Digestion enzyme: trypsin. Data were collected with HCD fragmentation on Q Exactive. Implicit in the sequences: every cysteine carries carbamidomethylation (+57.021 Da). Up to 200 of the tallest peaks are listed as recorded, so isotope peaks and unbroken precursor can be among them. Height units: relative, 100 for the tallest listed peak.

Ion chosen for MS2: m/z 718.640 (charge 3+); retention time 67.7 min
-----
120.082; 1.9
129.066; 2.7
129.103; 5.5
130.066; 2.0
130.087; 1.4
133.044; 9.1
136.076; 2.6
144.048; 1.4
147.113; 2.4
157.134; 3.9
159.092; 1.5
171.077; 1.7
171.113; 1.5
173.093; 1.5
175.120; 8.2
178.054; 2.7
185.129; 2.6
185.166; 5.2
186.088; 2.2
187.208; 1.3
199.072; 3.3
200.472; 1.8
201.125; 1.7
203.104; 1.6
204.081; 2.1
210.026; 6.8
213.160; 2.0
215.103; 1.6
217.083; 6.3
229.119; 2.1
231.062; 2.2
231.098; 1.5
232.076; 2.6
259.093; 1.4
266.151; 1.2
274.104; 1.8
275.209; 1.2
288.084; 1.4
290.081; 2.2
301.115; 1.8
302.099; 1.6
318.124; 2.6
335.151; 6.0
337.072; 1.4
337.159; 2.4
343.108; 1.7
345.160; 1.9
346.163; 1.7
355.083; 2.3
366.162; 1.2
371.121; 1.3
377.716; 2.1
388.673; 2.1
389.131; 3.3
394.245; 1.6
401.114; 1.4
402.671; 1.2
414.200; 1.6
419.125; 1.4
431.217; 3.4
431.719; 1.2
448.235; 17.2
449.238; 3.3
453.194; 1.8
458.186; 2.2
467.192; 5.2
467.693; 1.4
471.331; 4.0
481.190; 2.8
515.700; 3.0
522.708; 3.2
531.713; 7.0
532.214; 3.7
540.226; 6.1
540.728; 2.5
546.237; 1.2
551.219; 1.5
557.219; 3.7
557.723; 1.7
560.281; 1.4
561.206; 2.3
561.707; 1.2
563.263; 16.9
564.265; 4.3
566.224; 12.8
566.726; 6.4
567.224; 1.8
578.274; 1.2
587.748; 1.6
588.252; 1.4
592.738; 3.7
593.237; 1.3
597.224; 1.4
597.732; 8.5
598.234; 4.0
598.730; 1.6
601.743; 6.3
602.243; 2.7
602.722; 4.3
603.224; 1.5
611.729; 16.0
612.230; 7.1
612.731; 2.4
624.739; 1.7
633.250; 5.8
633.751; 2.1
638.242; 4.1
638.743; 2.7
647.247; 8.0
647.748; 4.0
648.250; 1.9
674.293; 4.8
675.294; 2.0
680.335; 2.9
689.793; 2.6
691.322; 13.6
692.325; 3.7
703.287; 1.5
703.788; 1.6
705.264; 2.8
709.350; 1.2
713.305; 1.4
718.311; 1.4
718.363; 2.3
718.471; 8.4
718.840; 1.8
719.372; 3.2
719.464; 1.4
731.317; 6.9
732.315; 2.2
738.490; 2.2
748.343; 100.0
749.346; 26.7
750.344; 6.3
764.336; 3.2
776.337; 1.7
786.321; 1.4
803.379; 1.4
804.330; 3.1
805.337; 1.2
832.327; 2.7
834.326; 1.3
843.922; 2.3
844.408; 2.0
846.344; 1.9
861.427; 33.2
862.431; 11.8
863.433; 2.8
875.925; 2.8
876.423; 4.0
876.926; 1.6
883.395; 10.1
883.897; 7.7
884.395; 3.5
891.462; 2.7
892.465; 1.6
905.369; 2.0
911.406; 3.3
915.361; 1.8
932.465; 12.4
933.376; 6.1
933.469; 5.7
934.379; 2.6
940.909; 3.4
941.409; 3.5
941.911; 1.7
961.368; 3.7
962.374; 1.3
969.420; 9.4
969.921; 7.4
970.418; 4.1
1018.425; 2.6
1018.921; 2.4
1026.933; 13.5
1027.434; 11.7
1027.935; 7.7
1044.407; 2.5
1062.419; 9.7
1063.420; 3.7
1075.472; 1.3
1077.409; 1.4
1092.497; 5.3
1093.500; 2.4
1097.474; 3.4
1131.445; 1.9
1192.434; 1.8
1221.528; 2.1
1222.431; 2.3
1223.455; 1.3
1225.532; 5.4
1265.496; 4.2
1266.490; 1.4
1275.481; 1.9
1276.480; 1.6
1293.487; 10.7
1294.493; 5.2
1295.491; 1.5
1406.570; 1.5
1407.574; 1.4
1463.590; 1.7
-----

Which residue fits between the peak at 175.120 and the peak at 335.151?
Difference 160.031, in line with cysteine (C) with carbamidomethylation (residue mass 160.031).

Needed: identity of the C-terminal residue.
R (arginine).

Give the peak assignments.
175.120 [y1]; 335.151 [y2]; 448.235 [y3]; 563.263 [y4]; 691.322 [y5]; 748.343 [y6]; 861.427 [y7]; 431.217 [y7 2+]; 932.465 [y8]; 1092.497 [y9]; 1221.528 [y10]; 803.379 [y13 2+]; 883.395 [y14 2+]; 940.909 [y15 2+]; 969.420 [y16 2+]; 1026.933 [y17 2+]; 217.083 [b2]; 274.104 [b3]; 389.131 [b4]; 705.264 [b6]; 804.330 [b7]; 402.671 [b7 2+]; 933.376 [b8]; 467.192 [b8 2+]; 1062.419 [b9]; 531.713 [b9 2+]; 611.729 [b10 2+]; 1293.487 [b11]; 647.247 [b11 2+]; 1406.570 [b12]; 703.788 [b12 2+]; 1463.590 [b13]; 318.124 [y2-NH3]; 546.237 [y4-NH3]; 674.293 [y5-NH3]; 337.159 [y5-H2O 2+]; 731.317 [y6-NH3]; 366.162 [y6-NH3 2+]; 844.408 [y7-NH3]; 1075.472 [y9-NH3]; 1018.425 [y17-NH3 2+]; 199.072 [b2-H2O]; 371.121 [b4-H2O]; 786.321 [b7-H2O]; 915.361 [b8-H2O]; 458.186 [b8-H2O 2+]; 1044.407 [b9-H2O]; 522.708 [b9-H2O 2+]; 602.722 [b10-H2O 2+]; 1275.481 [b11-H2O]; 638.242 [b11-H2O 2+]; 776.337 [a7]; 1265.496 [a11]; 157.134 [internal AL-CO]; 171.113 [internal LG]; 185.129 [internal AL]; 186.088 [internal GQ]; 201.125 [internal VE-CO]; 204.081 [internal CA-CO]; 229.119 [internal VE]; 231.098 [internal EE-CO]; 232.076 [internal CA]; 259.093 [internal EE]; 288.084 [internal N[Deamidated]GD]; 290.081 [internal EC]; 301.115 [internal GQD]; 345.160 [internal CAL]; 401.114 [internal EEC-H2O]; 414.200 [internal LGQD]; 419.125 [internal EEC]; 133.044 [imm(C(cam))]; 431.719 [y7 2+ M+1]; 449.238 [y3 M+1]; 467.693 [b8 2+ M+1]; 532.214 [b9 2+ M+1]; 564.265 [y4 M+1]; 603.224 [b10-H2O 2+ M+1]; 612.230 [b10 2+ M+1]; 612.731 [b10 2+ M+2]; 638.743 [b11-H2O 2+ M+1]; 647.748 [b11 2+ M+1]; 648.250 [b11 2+ M+2]; 675.294 [y5-NH3 M+1]; 692.325 [y5 M+1]; 732.315 [y6-NH3 M+1]; 749.346 [y6 M+1]; 750.344 [y6 M+2]; 805.337 [b7 M+1]; 862.431 [y7 M+1]; 863.433 [y7 M+2]; 883.897 [y14 2+ M+1]; 884.395 [y14 2+ M+2]; 933.469 [y8 M+1]; 934.379 [b8 M+1]; 941.409 [y15 2+ M+1]; 941.911 [y15 2+ M+2]; 969.921 [y16 2+ M+1]; 970.418 [y16 2+ M+2]; 1018.921 [y17-NH3 2+ M+1]; 1027.434 [y17 2+ M+1]; 1027.935 [y17 2+ M+2]; 1063.420 [b9 M+1]; 1093.500 [y9 M+1]; 1266.490 [a11 M+1]; 1276.480 [b11-H2O M+1]; 1294.493 [b11 M+1]; 1295.491 [b11 M+2]; 1407.574 [b12 M+1]

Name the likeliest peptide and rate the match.
TN[Deamidated]GDCRVEECALGQDLCR [0.99]

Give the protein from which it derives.
Urokinase plasminogen activator surface receptor (PLAUR, Q03405), residues 30 to 47.

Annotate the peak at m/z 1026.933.
The peak at m/z 1026.933 comes from y17 2+, that is, the last 17 residues (NGDCRVEECALGQDLCR), charge 2+.

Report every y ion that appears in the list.
y1, y2, y3, y4, y5, y6, y7, y8, y9, y10, y13, y14, y15, y16 and y17.

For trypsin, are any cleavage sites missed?
1 (after R6).